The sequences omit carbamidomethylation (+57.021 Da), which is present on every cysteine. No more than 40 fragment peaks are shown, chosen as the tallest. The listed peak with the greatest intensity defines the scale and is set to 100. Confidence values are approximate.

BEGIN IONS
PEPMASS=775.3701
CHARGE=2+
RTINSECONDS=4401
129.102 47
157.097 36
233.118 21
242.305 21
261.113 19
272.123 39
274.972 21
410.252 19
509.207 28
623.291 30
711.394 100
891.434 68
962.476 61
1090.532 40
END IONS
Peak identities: y9 891.434 | y10 +A 962.476 | y11 +Q 1090.532 | b2 +GV 157.097 | b3 +D 272.123 | a2 129.102
What it could be:
  GVDSTQASTDAVEAAK 0.90
Chemical formula: C62H104N18O28
Calculated monoisotopic mass: 1548.7267 Da
Matched intensity: 53%
Backbone bonds with an ion: 5 of 15
Organism: Physcomitrium patens
Neutral mass: 1548.726 Da

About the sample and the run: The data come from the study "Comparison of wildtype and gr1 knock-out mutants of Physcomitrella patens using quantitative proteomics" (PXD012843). Sample source (organism): Physcomitrium patens. Recorded for this sample: material: protonema; treatment: low light; mixed genotypes: wild type background (plastid roGFP2 sensor line) and gr1 knockout. The digestion used trypsin. The mass spectrometer used was Q Exactive, with HCD as the fragmentation method.